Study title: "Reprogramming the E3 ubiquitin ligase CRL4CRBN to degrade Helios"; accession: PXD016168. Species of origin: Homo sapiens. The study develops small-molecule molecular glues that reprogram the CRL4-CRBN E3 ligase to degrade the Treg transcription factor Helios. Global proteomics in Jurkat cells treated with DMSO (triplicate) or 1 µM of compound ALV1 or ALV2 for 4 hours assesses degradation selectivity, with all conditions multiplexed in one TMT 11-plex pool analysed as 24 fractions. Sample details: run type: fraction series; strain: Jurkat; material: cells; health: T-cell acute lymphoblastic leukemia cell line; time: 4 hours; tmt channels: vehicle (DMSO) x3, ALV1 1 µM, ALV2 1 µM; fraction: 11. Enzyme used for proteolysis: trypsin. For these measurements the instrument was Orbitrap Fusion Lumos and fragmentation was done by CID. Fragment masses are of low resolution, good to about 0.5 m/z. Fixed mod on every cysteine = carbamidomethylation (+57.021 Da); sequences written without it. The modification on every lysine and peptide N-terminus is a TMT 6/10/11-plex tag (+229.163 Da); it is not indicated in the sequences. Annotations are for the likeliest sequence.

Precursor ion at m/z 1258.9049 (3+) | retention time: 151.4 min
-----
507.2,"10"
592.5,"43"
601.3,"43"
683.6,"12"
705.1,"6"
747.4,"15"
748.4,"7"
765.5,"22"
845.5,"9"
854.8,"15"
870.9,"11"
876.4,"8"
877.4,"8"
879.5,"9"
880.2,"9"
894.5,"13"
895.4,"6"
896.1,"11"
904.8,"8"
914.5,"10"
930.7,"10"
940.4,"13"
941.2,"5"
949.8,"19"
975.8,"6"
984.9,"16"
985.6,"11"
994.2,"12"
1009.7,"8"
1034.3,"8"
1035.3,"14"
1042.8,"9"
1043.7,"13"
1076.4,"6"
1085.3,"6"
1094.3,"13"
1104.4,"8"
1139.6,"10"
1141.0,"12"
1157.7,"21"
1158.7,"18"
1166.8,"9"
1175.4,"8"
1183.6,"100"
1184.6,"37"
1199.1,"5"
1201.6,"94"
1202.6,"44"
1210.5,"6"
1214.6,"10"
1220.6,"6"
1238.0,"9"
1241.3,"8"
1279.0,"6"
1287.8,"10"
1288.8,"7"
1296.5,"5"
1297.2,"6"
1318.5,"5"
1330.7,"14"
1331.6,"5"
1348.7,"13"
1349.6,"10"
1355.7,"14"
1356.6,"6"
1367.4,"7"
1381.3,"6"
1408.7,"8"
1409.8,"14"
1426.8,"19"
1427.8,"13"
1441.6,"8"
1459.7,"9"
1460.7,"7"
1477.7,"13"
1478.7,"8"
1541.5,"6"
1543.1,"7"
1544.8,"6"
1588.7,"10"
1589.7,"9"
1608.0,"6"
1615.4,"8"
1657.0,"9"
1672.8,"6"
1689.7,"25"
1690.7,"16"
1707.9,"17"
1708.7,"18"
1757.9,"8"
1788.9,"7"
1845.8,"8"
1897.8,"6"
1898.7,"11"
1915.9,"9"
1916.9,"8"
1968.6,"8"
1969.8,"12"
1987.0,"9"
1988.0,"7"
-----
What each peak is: no assignments
Candidate: unassigned
Observed mass: 3773.693 Da